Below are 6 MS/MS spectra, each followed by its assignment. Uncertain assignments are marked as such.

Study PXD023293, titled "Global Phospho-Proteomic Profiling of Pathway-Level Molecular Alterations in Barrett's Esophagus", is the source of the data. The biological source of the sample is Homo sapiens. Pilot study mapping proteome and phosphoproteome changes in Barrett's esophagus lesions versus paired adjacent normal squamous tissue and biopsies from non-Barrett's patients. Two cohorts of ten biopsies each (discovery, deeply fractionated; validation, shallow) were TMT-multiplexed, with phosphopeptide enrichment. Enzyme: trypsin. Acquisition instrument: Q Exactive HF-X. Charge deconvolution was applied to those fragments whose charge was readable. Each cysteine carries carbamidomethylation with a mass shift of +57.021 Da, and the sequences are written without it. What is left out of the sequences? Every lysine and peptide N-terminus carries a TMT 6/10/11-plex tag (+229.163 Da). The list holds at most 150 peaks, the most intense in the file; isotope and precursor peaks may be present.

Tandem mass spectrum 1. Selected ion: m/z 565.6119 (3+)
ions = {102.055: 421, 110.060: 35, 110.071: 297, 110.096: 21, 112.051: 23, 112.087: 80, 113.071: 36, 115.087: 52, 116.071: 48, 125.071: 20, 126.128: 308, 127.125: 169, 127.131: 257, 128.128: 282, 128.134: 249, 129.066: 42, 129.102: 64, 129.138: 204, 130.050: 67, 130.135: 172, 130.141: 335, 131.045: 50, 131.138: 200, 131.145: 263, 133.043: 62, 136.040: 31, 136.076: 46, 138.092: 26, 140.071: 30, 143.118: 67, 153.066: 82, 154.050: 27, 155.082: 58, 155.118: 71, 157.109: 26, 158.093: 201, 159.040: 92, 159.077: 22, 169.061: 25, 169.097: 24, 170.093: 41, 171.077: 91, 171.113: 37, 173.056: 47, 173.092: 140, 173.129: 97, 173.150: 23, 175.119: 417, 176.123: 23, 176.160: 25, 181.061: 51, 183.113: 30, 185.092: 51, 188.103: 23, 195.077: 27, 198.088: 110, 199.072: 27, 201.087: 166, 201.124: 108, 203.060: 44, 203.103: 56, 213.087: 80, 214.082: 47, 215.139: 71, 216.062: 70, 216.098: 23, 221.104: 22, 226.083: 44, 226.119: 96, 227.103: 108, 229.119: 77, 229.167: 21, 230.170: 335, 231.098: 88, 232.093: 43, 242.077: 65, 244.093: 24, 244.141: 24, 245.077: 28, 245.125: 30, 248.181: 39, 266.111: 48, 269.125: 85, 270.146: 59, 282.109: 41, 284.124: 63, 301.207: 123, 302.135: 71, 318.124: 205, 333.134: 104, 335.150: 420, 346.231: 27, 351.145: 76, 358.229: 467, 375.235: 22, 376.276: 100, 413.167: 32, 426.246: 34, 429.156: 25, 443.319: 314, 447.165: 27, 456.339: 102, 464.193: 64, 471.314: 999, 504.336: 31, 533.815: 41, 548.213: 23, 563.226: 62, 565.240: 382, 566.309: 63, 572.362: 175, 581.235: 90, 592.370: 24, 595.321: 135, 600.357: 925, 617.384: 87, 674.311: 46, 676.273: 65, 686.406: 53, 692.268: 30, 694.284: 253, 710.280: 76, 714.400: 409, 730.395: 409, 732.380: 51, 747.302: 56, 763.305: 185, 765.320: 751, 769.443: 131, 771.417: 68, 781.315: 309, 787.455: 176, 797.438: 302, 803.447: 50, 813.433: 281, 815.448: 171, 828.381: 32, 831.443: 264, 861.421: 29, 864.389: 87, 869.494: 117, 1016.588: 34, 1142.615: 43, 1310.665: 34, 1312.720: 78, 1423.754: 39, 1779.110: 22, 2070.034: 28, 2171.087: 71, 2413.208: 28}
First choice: unknown

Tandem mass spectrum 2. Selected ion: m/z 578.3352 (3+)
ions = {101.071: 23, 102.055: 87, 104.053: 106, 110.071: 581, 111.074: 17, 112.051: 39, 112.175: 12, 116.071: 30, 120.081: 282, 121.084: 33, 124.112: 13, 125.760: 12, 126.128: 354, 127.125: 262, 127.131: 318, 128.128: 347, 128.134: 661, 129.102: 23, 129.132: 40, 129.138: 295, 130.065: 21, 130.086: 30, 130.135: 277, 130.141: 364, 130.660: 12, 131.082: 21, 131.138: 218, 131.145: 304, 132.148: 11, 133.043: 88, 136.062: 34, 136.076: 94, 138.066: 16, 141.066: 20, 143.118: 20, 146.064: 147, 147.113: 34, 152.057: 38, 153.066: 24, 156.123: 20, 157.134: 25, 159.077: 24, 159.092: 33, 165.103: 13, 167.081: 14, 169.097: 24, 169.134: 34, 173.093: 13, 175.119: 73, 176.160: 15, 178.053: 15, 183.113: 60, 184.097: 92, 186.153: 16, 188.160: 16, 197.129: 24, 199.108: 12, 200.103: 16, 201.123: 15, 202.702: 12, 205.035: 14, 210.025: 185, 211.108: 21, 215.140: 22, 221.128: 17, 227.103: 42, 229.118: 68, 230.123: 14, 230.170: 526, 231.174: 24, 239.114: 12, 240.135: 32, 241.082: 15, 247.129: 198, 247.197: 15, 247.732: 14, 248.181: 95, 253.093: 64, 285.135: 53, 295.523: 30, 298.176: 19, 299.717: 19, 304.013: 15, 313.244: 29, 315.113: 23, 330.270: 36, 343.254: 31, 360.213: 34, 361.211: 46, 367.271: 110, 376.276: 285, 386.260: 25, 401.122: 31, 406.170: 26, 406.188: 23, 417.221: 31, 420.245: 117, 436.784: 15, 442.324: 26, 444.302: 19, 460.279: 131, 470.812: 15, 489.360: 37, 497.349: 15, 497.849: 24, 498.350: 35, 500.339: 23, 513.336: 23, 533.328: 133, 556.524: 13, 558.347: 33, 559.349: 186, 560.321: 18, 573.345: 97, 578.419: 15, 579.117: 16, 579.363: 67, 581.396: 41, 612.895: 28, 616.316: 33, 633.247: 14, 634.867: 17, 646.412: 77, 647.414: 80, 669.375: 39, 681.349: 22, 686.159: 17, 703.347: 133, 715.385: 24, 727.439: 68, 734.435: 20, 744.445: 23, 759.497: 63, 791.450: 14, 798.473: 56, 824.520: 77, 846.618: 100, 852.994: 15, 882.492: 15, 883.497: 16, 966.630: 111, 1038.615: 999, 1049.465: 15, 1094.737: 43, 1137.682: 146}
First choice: unknown

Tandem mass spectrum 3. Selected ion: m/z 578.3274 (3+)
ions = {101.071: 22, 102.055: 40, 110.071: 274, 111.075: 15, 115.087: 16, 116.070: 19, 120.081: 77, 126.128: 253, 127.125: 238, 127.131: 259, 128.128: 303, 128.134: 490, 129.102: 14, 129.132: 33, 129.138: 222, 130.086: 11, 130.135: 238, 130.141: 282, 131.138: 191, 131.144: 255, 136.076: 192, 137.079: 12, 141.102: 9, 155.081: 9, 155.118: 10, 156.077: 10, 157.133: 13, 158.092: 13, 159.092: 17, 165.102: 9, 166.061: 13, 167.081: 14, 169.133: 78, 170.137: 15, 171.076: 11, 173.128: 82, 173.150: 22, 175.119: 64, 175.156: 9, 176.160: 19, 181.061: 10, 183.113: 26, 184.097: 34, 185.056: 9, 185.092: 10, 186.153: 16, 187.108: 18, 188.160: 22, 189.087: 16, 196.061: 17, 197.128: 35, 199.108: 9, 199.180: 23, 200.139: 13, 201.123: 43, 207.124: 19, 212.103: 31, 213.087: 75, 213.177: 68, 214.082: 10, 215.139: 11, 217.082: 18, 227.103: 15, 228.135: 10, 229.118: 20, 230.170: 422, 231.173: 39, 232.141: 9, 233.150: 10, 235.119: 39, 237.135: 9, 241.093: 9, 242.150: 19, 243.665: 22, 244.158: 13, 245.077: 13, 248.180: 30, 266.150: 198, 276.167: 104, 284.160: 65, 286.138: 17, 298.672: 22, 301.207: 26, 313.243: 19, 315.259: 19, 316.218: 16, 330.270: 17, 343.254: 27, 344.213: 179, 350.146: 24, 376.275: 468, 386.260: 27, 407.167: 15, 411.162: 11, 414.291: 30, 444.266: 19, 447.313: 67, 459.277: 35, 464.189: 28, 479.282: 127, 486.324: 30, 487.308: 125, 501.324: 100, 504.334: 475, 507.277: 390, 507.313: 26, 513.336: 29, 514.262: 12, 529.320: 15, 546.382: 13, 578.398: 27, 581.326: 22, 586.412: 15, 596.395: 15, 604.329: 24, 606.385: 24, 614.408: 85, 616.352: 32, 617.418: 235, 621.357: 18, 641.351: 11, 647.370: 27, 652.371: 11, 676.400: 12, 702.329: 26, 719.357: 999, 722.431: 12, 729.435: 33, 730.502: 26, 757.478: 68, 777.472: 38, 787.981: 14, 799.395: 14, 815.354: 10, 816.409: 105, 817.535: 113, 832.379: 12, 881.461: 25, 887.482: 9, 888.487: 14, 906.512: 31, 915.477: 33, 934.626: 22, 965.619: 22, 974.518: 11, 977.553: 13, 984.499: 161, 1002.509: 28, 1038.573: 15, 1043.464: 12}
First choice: no confident match

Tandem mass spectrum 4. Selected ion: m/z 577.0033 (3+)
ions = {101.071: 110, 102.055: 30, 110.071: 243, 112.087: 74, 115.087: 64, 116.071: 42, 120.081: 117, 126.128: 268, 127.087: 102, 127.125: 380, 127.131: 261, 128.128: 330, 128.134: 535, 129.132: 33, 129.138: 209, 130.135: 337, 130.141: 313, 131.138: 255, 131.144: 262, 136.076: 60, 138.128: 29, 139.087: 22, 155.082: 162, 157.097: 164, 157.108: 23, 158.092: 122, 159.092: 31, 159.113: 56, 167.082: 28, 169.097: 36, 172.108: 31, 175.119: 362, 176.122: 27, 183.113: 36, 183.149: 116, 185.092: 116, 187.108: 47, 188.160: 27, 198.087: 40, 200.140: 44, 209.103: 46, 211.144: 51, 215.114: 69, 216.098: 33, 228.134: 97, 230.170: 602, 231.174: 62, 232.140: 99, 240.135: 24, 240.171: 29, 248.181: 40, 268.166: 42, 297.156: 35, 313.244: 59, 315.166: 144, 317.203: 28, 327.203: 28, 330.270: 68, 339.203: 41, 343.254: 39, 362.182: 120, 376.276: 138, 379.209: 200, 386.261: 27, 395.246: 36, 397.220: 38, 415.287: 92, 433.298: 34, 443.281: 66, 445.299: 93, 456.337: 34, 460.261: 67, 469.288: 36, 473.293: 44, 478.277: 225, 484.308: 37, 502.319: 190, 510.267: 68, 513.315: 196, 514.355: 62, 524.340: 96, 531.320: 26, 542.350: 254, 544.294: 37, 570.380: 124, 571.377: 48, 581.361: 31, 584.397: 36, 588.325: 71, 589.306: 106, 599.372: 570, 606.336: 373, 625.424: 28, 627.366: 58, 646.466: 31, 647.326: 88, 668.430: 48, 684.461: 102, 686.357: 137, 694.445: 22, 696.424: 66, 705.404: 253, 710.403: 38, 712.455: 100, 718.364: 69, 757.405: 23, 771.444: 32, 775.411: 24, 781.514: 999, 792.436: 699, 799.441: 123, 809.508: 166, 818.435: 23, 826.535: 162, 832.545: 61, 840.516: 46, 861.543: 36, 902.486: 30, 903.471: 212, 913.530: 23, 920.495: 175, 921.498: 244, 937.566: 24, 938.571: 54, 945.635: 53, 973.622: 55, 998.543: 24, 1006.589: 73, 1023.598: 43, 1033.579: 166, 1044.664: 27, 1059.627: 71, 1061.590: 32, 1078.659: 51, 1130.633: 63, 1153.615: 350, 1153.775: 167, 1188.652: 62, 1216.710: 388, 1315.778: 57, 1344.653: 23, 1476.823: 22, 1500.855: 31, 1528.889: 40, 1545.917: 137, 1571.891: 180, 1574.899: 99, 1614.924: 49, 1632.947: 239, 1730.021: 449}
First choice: no confident match

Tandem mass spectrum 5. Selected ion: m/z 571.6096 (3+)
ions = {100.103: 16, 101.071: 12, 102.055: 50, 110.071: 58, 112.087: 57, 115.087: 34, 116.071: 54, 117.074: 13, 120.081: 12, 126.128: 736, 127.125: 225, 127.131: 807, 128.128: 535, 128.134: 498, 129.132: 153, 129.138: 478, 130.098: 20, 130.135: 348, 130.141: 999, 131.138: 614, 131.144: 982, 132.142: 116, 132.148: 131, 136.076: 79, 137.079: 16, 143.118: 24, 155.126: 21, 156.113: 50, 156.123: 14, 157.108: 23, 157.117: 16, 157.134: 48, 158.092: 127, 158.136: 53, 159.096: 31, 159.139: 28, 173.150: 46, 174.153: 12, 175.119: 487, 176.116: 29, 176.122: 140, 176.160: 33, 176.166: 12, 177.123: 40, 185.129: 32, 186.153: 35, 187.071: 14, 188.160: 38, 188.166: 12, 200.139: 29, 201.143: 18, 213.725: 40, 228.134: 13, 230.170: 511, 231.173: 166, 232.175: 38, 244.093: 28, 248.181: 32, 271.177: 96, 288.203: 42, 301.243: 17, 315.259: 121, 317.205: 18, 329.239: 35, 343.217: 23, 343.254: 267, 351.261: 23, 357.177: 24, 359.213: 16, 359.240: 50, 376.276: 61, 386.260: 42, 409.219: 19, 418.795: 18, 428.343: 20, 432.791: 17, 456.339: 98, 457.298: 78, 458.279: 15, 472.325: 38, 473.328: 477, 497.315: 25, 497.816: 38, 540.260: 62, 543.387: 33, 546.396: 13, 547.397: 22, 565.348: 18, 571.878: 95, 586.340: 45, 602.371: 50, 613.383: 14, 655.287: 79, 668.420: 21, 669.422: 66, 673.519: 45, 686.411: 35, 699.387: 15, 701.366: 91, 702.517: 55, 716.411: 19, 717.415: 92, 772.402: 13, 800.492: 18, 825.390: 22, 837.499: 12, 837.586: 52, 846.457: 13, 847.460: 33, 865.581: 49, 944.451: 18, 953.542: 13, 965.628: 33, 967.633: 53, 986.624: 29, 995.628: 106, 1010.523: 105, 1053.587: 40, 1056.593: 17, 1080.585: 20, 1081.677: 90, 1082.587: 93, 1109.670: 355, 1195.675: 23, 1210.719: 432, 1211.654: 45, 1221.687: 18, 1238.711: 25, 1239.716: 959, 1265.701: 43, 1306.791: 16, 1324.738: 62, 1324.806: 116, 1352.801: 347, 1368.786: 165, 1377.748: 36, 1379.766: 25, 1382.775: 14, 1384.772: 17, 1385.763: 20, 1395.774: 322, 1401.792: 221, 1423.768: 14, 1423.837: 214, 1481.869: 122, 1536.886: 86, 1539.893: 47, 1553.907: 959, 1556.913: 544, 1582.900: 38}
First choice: unknown

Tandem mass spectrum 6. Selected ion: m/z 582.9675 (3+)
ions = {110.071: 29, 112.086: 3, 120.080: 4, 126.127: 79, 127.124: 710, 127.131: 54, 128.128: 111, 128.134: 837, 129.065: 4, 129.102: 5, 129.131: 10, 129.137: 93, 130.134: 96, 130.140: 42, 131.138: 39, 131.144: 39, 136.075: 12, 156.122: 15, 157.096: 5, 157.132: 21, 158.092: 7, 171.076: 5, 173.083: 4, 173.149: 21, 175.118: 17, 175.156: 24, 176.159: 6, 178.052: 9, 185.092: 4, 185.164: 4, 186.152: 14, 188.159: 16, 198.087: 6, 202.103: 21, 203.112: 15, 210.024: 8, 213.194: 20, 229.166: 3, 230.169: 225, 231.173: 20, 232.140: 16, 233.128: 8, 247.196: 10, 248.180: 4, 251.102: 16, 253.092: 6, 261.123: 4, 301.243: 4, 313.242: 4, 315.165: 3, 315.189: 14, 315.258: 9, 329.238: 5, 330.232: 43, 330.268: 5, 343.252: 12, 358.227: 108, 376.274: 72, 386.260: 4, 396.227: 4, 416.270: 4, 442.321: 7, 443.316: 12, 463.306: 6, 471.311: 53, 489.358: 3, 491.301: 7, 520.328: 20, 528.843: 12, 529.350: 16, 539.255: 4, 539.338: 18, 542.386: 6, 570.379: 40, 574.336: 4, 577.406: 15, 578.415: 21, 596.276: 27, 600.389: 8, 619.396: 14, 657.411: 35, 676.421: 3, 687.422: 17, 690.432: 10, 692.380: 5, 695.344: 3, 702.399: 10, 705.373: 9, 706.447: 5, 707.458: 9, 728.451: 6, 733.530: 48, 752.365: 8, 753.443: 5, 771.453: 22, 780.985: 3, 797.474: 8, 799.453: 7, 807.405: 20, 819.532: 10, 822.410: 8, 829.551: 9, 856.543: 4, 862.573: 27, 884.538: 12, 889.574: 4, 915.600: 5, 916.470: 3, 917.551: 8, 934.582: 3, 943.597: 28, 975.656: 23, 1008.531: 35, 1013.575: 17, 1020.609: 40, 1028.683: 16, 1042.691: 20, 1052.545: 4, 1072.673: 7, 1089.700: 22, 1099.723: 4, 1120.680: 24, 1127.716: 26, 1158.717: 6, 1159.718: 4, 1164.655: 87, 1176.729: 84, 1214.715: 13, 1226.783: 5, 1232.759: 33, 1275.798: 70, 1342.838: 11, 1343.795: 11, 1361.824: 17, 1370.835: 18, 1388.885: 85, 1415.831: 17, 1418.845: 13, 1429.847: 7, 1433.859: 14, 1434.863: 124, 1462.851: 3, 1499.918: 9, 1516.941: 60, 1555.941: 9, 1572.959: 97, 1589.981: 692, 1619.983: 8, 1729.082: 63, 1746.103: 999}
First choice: unidentified